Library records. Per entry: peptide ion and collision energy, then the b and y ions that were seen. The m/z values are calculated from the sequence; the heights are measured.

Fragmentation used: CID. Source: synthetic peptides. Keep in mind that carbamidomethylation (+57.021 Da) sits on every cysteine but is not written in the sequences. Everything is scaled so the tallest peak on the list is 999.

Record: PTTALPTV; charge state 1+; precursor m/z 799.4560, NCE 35
300.1554=20 b(3)
316.1867=140 y(3)
371.1925=260 b(4)
429.2708=80 y(4)
484.2766=999 b(5)
581.3293=130 b(6)
601.3555=20 y(6)
682.3770=160 b(7)

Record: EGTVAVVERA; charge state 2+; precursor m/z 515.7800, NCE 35
187.0713=10 b(2)
246.1561=70 y(2)
288.1190=40 b(3)
322.6899=70 y(6)^2+
372.2242=10 y(7)^2+
375.1987=270 y(3)
387.1874=70 b(4)
422.7480=70 y(8)^2+
458.2245=130 b(5)
471.2562=250 b(9)^2+
474.2671=999 y(4)
557.2930=110 b(6)
573.3355=629 y(5)
644.3726=549 y(6)
656.3614=60 b(7)
743.4410=120 y(7)
785.4039=30 b(8)
844.4887=20 y(8)

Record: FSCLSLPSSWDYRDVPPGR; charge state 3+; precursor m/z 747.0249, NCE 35
395.1384=30 b(3)
426.2459=30 y(4)
480.2565=70 y(8)^2+
508.2224=30 b(4)
525.3143=30 y(5)
537.7700=10 y(9)^2+
595.2545=30 b(5)
630.8096=20 y(10)^2+
640.3413=20 y(6)
674.3256=40 y(11)^2+
708.3385=100 b(6)
717.8417=60 y(12)^2+
766.3680=999 y(13)^2+
796.4424=10 y(7)
800.3666=10 b(13)^2+
805.3913=10 b(7)
822.9101=230 y(14)^2+
857.8801=30 b(14)^2+
866.4261=529 y(15)^2+
907.4143=50 b(15)^2+
922.9681=200 y(16)^2+
955.9407=10 b(16)^2+
959.5057=30 y(8)
979.4553=10 b(9)
1002.9835=100 y(17)^2+
1032.9778=20 b(18)^2+
1046.4995=30 y(18)^2+

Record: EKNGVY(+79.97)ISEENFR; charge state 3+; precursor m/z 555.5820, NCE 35
175.1190=90 y(1)
186.5975=30 b(3)^2+
215.1082=30 b(4)^2+
258.1448=30 b(2)
264.6425=20 b(5)^2+
283.1401=50 y(4)^2+
322.1874=250 y(2)
347.6614=80 y(5)^2+
372.1878=70 b(3)
386.1573=70 b(6)^2+
391.1774=759 y(6)^2+
429.2092=180 b(4)
436.2303=410 y(3)
442.6993=450 b(7)^2+
447.7194=320 y(7)^2+
486.2153=470 b(8)^2+
528.2776=509 b(5)
565.2729=859 y(4)
569.2343=110 y(8)^2+
615.2579=270 b(10)^2+
618.7684=40 y(9)^2+
647.2792=50 y(10)^2+
672.2794=140 b(11)^2+
694.3155=829 y(5)
704.3007=80 y(11)^2+
745.8136=150 b(12)^2+
768.3481=120 y(12)^2+
771.3073=280 b(6)
781.3475=999 y(6)
884.3914=200 b(7)
894.4316=110 y(7)
971.4234=60 b(8)

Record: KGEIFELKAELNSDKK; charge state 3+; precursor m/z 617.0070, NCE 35
275.2078=150 y(2)
315.1663=10 b(3)
352.6843=10 b(6)^2+
390.2347=20 y(3)
428.2504=40 b(4)
452.7404=60 y(8)^2+
473.2738=20 b(8)^2+
477.2667=20 y(4)
508.7924=60 b(9)^2+
516.7878=60 y(9)^2+
573.3137=380 b(10)^2+
575.3188=50 b(5)
591.3097=90 y(5)
629.8557=30 b(11)^2+
637.8512=20 y(11)^2+
686.8772=60 b(12)^2+
704.3614=240 b(6)
711.3854=130 y(12)^2+
730.3932=30 b(13)^2+
767.9274=150 y(13)^2+
787.9067=999 b(14)^2+
817.4454=180 b(7)
832.4487=110 y(14)^2+
833.4363=110 y(7)
851.9542=490 b(15)^2+
860.9594=979 y(15)^2+
904.4734=170 y(8)
945.5404=60 b(8)
1016.5775=10 b(9)
1032.5684=20 y(9)
1145.6201=20 b(10)

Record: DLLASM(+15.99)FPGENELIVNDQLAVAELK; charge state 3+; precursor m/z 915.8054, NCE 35
260.1969=34 y(2)
342.2024=91 b(3)
372.2367=11 y(7)^2+
389.2395=170 y(3)
413.2395=136 b(4)
460.2766=613 y(4)
493.7795=11 y(9)^2+
500.2715=68 b(5)
550.8010=79 y(10)^2+
559.3450=397 y(5)
600.3351=148 y(11)^2+
630.3821=500 y(6)
647.3069=227 b(6)
656.8772=159 y(12)^2+
713.4192=68 y(13)^2+
743.4662=295 y(7)
777.9405=170 y(14)^2+
794.3753=647 b(7)
834.9620=261 y(15)^2+
871.5247=307 y(8)
891.4280=227 b(8)
899.4833=170 y(16)^2+
927.9940=34 y(17)^2+
948.4495=57 b(9)
976.5204=727 y(18)^2+
986.5517=443 y(9)
1050.0546=568 y(19)^2+
1077.4921=238 b(10)
1100.5946=999 y(10)
1123.5723=68 y(20)^2+
1167.0883=352 y(21)^2+
1191.5350=57 b(11)
1199.6631=750 y(11)
1202.6068=352 y(22)^2+
1259.1489=68 y(23)^2+
1312.7471=182 y(12)
1315.6909=23 y(24)^2+
1320.5776=284 b(12)
1425.8312=45 y(13)
1433.6617=329 b(13)
1546.7457=284 b(14)
1554.8738=23 y(14)
1645.8142=68 b(15)
1759.8571=34 b(16)
1874.8840=34 b(17)

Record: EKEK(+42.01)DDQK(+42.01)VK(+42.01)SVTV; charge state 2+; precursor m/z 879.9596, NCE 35
258.1448=20 b(2)
318.2024=30 y(3)
387.1874=50 b(3)
405.2344=50 y(4)
458.2064=60 b(7)^2+
543.2591=10 b(8)^2+
557.2930=120 b(4)
575.3399=220 y(5)
592.7933=10 b(9)^2+
601.8168=10 y(10)^2+
672.3199=80 b(5)
674.4083=90 y(6)
677.8461=200 b(10)^2+
686.8696=10 y(11)^2+
721.3621=200 b(11)^2+
770.8963=999 b(12)^2+
787.3469=100 b(6)
815.4384=30 y(13)^2+
821.4202=939 b(13)^2+
844.5139=100 y(7)
915.4054=70 b(7)
972.5724=60 y(8)
1085.5110=160 b(8)
1087.5994=20 y(9)
1184.5793=559 b(9)
1202.6263=30 y(10)
1354.6849=460 b(10)
1372.7318=20 y(11)
1441.7169=60 b(11)
1501.7744=30 y(12)
1540.7853=60 b(12)